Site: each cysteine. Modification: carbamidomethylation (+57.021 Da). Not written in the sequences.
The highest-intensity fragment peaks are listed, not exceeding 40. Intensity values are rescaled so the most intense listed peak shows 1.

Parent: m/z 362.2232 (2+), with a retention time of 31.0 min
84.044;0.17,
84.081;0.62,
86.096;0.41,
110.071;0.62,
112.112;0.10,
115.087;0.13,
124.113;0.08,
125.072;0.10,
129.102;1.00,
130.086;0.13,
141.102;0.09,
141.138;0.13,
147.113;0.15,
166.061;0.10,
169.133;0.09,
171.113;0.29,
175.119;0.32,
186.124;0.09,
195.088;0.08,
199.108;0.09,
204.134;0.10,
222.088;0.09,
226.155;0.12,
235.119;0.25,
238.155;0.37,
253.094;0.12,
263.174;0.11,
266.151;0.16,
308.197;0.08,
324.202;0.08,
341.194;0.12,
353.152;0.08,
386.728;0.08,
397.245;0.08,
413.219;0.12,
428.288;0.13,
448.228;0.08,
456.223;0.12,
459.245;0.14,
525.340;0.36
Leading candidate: PTPPIAK 90%
PTMs: none
Formula: C34H58N8O9
Calculated monoisotopic mass: 722.4327 Da
Precursor mass error: -1.1 ppm
Bond coverage: 3 of 6
From protein: DNA gyrase subunit A (gyrA, Q1LQH7)
Position in protein: 401-407
Organism: Cupriavidus metallidurans
Observed mass: 722.432 Da
Peptide ends: one end was not made by the enzyme
Stretches of unproven order: P1-T2, P4-A6
Fragment matches:
84.044;0.17 "?",
84.081;0.62 "Imm-K-NH3",
86.096;0.41 "Imm-L/I",
110.071;0.62 "?",
112.112;0.10 "?",
115.087;0.13 "?",
124.113;0.08 "?",
125.072;0.10 "?",
129.102;1.00 "y1-H2O",
130.086;0.13 "y1-NH3",
141.102;0.09 "?",
141.138;0.13 "?",
147.113;0.15 "y1",
166.061;0.10 "?",
169.133;0.09 "?",
171.113;0.29 "a2",
175.119;0.32 "?",
186.124;0.09 "?",
195.088;0.08 "?",
199.108;0.09 "b2",
204.134;0.10 "?",
222.088;0.09 "?",
226.155;0.12 "?",
235.119;0.25 "?",
238.155;0.37 "?",
253.094;0.12 "?",
263.174;0.11 "y5 2+",
266.151;0.16 "?",
308.197;0.08 "internal PPI",
324.202;0.08 "?",
341.194;0.12 "?",
353.152;0.08 "?",
386.728;0.08 "?",
397.245;0.08 "?",
413.219;0.12 "?",
428.288;0.13 "y4",
448.228;0.08 "?",
456.223;0.12 "?",
459.245;0.14 "?",
525.340;0.36 "y5"

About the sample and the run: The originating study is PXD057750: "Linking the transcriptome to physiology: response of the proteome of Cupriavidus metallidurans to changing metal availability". Source organism: Cupriavidus metallidurans CH34. Recorded for this sample: medium: Tris-buffered mineral salt medium with sodium gluconate. The proteins had been digested by trypsin. The spectra come from Orbitrap Exploris 480, and fragmentation was by HCD.